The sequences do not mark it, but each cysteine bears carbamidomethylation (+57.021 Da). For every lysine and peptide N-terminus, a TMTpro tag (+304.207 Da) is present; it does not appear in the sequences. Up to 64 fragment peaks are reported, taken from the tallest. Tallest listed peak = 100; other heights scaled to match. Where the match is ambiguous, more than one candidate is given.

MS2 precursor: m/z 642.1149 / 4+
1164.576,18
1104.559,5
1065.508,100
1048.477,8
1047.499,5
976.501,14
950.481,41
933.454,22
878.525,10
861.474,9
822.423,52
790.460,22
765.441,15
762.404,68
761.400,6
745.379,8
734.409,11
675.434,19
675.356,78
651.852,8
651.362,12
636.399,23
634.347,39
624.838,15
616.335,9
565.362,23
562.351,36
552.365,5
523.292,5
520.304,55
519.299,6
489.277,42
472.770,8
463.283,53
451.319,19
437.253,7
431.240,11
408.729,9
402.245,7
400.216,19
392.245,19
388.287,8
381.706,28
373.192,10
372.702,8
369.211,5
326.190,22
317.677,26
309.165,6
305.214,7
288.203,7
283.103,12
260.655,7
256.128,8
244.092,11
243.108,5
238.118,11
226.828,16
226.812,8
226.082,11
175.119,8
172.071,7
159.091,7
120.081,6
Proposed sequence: ASVIDTATNAAPGTILEANK [90%]
Mods: only the fixed ones | Chemical formula: C99[13C]14H191N25[15N]4O37 | Monoisotopic mass: 2564.4307 Da | Intensity explained: 19% | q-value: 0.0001 | Precursor neutral mass: 2564.430 Da
Marked peaks: 451.32 (y1), 565.36 (y2), 636.40 (y3), 765.44 (y4), 878.53 (y5), 463.28 (b2), 562.35 (b3), 675.43 (b4), 790.46 (b5), 305.21 (intact tag)
Another precursor seems to contribute: SAGNQVDQFWSNIR, charge 3, m/z 642.66; its peaks: 175.12 (y1), 288.20 (y2), 402.25 (y3), 489.28 (y4), 520.30 (b3), 634.35 (b4), 675.36 (y5), 762.40 (b5), 822.42 (y6), 861.47 (b6), 950.48 (y7), 976.50 (b7), 1065.51 (y8), 1104.56 (b8), 1164.58 (y9)

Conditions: Protease for the digest: trypsin. Acquired on Orbitrap Fusion Lumos.